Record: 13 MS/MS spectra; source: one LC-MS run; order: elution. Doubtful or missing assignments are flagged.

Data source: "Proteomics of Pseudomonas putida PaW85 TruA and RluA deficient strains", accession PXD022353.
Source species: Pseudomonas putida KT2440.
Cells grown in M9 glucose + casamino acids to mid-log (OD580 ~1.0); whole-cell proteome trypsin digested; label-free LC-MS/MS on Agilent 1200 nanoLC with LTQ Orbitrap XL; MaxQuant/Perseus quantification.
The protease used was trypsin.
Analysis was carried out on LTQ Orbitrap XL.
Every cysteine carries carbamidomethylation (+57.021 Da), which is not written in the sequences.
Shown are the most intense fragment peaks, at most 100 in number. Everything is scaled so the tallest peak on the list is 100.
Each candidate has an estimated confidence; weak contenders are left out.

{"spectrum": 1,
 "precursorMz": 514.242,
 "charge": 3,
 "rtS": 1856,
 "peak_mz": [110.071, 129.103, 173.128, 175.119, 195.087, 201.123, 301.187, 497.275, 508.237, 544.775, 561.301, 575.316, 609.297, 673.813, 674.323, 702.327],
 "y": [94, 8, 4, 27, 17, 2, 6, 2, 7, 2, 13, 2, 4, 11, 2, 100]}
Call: HGEEQNRDLSAER
Conf.: very high, 99%
Marked peaks: 702.327 y12++; 110.071 imm H; 175.119 y1; 195.087 b2; 673.813 y11++; 508.237 p-H2O+++; 609.297 y10++; 173.128 internal LS-CO; 575.316 y5; 201.123 internal LS; 544.775 y9++

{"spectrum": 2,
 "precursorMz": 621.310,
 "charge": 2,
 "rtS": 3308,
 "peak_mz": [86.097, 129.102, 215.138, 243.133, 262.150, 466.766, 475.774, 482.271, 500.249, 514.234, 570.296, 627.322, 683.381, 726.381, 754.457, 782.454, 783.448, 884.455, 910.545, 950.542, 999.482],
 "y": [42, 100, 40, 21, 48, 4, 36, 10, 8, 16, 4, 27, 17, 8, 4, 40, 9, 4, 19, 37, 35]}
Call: LEDGTVLHDSR
Conf.: very high, 99%
Marked peaks: 262.150 y2; 86.097 imm L/I; 215.138 a2; 999.482 y9; 627.322 y5; 243.133 b2; 514.234 y4; 726.381 y6; 500.249 y9++; 884.455 y8

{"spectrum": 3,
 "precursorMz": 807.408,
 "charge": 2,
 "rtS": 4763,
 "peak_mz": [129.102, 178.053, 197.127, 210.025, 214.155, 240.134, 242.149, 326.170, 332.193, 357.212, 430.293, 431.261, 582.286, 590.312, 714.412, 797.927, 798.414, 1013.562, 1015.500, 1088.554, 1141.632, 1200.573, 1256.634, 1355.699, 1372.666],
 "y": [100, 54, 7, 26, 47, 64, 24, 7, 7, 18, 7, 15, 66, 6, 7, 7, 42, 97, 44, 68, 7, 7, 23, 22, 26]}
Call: QITANAGDEPSVVANK
Conf.: high, 90%
Marked peaks: 129.102 y1-H2O; 582.286 b6-NH3; 214.155 a2; 1015.500 y10; 798.414 p-H2O++; 1372.666 y14; 242.149 b2; 357.212 internal SVVA; 431.261 y4; 332.193 y3; 1200.573 y12; 714.412 y7; 326.170 b3-NH3

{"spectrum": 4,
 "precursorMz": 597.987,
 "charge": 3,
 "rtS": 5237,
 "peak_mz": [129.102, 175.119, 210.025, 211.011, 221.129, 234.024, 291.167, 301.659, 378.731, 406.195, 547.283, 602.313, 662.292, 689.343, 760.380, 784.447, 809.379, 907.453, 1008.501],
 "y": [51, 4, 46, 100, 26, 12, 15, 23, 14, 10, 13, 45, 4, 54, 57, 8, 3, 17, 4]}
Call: KIKEEGVTFASPVDGSK
Conf.: high, 90%
Marked peaks: 760.380 y8; 689.343 y7; 129.102 y1-H2O; 602.313 y6; 301.659 y6++; 907.453 y9; 291.167 y3; 406.195 y4; 784.447 b7; 1008.501 y10

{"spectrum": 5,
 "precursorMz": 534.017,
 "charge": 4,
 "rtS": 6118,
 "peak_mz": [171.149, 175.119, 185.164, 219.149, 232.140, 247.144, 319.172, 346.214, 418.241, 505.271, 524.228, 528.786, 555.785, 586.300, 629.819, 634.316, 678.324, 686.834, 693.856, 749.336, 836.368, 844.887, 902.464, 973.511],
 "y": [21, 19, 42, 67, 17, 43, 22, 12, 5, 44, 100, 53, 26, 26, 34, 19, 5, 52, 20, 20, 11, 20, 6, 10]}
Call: FVVVNSDNSDSYLRQPHR
Conf.: high, 90%
Marked peaks: 219.149 a2; 528.786 y8++; 686.834 y11++; 247.144 b2; 629.819 y10++; 586.300 y9++; 844.887 y14++; 175.119 y1; 346.214 b3; 836.368 y14-NH3++; 678.324 y11-NH3++

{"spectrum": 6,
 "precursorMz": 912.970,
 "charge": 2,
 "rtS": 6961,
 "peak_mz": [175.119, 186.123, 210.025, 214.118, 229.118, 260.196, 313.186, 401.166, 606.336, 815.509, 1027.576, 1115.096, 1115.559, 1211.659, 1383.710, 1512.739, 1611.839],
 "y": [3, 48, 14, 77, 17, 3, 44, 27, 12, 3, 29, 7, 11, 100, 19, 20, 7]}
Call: NVVEGDPSPDGQGTLVIK
Conf.: high, 90%
Marked peaks: 1211.659 y12; 214.118 b2; 186.123 a2; 313.186 b3; 1027.576 y10; 401.166 internal VEGD; 1512.739 y15; 1383.710 y14; 229.118 internal VE; 606.336 y12++; 260.196 y2

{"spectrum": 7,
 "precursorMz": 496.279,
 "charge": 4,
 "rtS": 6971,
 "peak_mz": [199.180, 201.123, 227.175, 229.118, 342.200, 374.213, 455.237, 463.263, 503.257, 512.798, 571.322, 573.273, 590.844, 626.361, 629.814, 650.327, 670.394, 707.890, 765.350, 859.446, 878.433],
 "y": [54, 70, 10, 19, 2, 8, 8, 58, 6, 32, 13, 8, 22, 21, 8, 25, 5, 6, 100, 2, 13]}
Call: RLVRVEGDVVGAYLHGNK
Conf.: high, 90%
Marked peaks: 463.263 b8++; 512.798 b9++; 590.844 b11++; 626.361 b12++; 455.237 y4; 707.890 b13++; 342.200 b9+++; 859.446 y8

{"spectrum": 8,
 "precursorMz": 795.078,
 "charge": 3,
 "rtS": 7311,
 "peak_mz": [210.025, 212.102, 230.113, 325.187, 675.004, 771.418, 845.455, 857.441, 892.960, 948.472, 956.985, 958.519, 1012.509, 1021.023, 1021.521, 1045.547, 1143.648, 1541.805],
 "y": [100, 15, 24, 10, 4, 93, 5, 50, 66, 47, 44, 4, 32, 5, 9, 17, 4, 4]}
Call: AASLQQAGDPETAGKLTEQAIQR
Conf.: moderate, 65%
Alternatives: AASLQQAGDPETAGKLTEQALQR (very low, 20%)
These differ only by I and L, which have the same mass.
Marked peaks (first sequence): 771.418 y14++; 892.960 y17++; 857.441 y16++; 948.472 y18-NH3++; 956.985 y18++; 1012.509 y19-NH3++; 230.113 b3; 212.102 b3-H2O; 325.187 b4-H2O; 1021.521 y19++ isotope; 845.455 y7; 1021.023 y19++; 1541.805 y14; 958.519 y8; 1143.648 y10

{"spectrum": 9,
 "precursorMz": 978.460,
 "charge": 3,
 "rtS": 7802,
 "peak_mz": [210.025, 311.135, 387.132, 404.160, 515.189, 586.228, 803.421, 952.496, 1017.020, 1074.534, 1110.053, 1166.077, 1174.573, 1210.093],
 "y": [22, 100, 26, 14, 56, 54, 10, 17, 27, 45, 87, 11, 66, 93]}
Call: [Gln->pyro-Glu]-QGSMQAEADEANLYQAENRGELKGNVK
Conf.: high, 90%
Marked peaks: 1210.093 y22++; 1110.053 y20++; 1174.573 y21++; 515.189 b5; 586.228 b6; 1074.534 y19++; 1017.020 y18++; 387.132 b4; 952.496 y17++; 404.160 internal GSMQ; 803.421 y14++

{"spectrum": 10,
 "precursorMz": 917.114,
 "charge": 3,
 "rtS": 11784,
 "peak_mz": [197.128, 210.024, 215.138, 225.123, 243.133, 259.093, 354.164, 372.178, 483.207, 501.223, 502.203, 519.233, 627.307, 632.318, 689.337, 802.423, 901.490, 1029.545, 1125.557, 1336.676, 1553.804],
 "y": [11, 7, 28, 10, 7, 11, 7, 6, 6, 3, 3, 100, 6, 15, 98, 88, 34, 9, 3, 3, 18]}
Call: ELEEFFYTHPAVADAQVIGIPCSR
Conf.: high, 90%
Marked peaks: 519.233 y4; 689.337 y6; 802.423 y7; 901.490 y8; 215.138 a2; 1553.804 y15; 632.318 y5; 259.093 internal EE; 225.123 b2-H2O; 1029.545 y9; 243.133 b2; 354.164 b3-H2O; 483.207 b4-H2O; 372.178 b3; 501.223 b4; 502.203 y4-NH3

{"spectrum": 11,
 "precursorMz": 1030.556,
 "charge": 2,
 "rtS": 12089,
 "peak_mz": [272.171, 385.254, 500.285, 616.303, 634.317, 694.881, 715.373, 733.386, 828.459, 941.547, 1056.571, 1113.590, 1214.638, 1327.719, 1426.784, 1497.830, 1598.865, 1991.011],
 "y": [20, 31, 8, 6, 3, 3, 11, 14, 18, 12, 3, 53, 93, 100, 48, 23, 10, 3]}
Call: IGFGSTAVITGDITQVDLPR
Conf.: very high, 99%
Marked peaks: 1327.719 y12; 1214.638 y11; 1113.590 y10; 1426.784 y13; 385.254 y3; 1497.830 y14; 272.171 y2; 828.459 y7; 733.386 b8; 941.547 y8; 715.373 b8-H2O; 1598.865 y15; 500.285 y4; 616.303 b7-H2O; 634.317 b7; 1056.571 y9

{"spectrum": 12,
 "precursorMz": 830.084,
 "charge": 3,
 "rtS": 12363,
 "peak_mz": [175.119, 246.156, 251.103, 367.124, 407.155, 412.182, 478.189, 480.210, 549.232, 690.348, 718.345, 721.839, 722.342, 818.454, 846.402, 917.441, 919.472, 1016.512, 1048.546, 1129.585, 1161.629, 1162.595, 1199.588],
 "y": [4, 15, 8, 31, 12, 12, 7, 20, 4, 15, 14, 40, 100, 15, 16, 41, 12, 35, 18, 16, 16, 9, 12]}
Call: DYQAALDAAQAQLLVAQAQSADAR
Conf.: high, 90%
Marked peaks: 917.441 y9; 1016.512 y10; 846.402 y8; 1129.585 y11; 246.156 y2; 718.345 y7; 407.155 b3; 251.103 a2; 478.189 b4; 175.119 y1; 549.232 b5

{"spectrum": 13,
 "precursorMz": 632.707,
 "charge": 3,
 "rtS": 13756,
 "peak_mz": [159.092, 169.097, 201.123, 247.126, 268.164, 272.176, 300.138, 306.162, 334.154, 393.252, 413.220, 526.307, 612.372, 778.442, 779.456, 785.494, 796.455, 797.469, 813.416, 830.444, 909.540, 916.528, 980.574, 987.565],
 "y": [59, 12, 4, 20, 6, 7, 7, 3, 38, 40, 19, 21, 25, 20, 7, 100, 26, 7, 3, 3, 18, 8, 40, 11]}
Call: KLEQIPSIAMPAMLLLK
Conf.: high, 90%
Marked peaks: 785.494 y7; 980.574 b9; 393.252 y7++; 796.455 b7; 612.372 b5; 526.307 internal PAMLL; 778.442 b7-H2O; 413.220 internal IAMP; 909.540 b8; 169.097 internal PA; 987.565 y9; 916.528 y8; 300.138 internal AMP; 201.123 internal SI